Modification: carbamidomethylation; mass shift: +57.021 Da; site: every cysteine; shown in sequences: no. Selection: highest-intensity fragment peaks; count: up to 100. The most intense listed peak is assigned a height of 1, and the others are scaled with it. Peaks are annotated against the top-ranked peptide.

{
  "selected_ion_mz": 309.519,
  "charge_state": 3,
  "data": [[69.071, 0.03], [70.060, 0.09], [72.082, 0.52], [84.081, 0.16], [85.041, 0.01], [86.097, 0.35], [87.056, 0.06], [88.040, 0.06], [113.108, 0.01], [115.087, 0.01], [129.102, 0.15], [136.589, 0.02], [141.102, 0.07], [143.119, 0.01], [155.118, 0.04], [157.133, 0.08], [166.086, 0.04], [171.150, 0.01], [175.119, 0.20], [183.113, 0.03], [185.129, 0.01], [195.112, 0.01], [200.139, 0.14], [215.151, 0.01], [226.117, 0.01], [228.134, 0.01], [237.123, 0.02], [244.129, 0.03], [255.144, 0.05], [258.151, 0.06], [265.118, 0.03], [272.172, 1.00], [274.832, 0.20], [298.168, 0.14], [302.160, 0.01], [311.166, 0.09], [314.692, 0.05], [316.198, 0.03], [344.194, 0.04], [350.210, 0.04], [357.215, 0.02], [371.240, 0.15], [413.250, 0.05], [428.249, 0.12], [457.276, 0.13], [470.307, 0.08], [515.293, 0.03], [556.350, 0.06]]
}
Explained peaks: 175.119 = y1 +R | 272.172 = y2 +P | 136.589 = y2²⁺ | 515.293 = y4 +KD | 258.151 = y4²⁺ | 314.692 = y5²⁺ +I | 350.210 = y6²⁺ +A | 228.134 = b2 +NI | 255.144 = y2-NH3 | 87.056 = a1 | 200.139 = a2 | 157.133 = int IA-CO | 185.129 = int IA | 244.129 = int KD | 357.215 = int IKD | 428.249 = int AIKD | 84.081 = imm(K-NH3) | 86.097 = imm(L/I) | 88.040 = imm(D)
Peptide call: NIAIKDPR, probability 0.98
Elemental formula: C40H71N13O12
Monoisotopic mass: 925.5345 Da
Intensity explained: 54%
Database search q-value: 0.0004
Observed mass: 925.535 Da

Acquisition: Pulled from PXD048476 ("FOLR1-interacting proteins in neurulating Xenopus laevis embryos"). The sample was prepared from Xenopus laevis. Stage 16 embryo lysates; FOLR1 immunoprecipitation with cross-linked protein G beads; short SDS-PAGE run; in-gel trypsin digestion; nanoLC C18 separation on Q Exactive Plus; top 15 HCD data-dependent acquisition; X! Tandem search. The digestion used trypsin.